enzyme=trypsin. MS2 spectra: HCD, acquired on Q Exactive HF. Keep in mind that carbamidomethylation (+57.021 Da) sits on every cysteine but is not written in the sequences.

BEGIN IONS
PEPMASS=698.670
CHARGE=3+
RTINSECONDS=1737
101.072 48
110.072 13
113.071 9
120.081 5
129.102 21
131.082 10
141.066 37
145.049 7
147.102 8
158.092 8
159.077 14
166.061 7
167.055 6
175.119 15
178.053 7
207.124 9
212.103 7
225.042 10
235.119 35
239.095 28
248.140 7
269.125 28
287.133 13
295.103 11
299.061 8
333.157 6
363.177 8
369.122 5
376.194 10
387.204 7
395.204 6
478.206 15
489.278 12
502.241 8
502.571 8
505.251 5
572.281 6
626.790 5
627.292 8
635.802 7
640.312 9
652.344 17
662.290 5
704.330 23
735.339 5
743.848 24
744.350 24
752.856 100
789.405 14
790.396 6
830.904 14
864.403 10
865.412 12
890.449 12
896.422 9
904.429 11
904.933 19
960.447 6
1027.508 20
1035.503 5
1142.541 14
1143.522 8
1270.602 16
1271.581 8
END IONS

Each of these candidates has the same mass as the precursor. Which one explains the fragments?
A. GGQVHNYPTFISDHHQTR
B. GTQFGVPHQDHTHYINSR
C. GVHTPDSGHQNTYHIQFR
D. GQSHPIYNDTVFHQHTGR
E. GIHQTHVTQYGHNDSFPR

B, i.e. GTQFGVPHQDHTHYINSR. b and y ions matched in the spectrum: 2 for A, 18 for B, 4 for C, 2 for D and 4 for E.

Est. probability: 99%
Interpreted peaks:
175.119: y1
376.194: y3
489.278: y4
652.344: y5
789.405: y6
395.204: y6 2+
890.449: y7
1027.508: y8
1142.541: y9
1270.602: y10
635.802: y10 2+
704.330: y11 2+
752.856: y12 2+
830.904: y14 2+
904.429: y15 2+
159.077: b2
287.133: b3
960.447: b17 2+
158.092: y1-NH3
505.251: y8-H2O 2+
626.790: y10-H2O 2+
627.292: y10-NH3 2+
743.848: y12-H2O 2+
744.350: y12-NH3 2+
141.066: b2-H2O
269.125: b3-H2O
572.281: b6-H2O
131.082: a2
207.124: internal-PH-CO
235.119: internal-PH
333.157: internal-QFG
363.177: internal-PHQ
478.206: internal-PHQD
101.072: imm. Q
110.072: imm. H
120.081: imm. F
904.933: y15 2+ isotope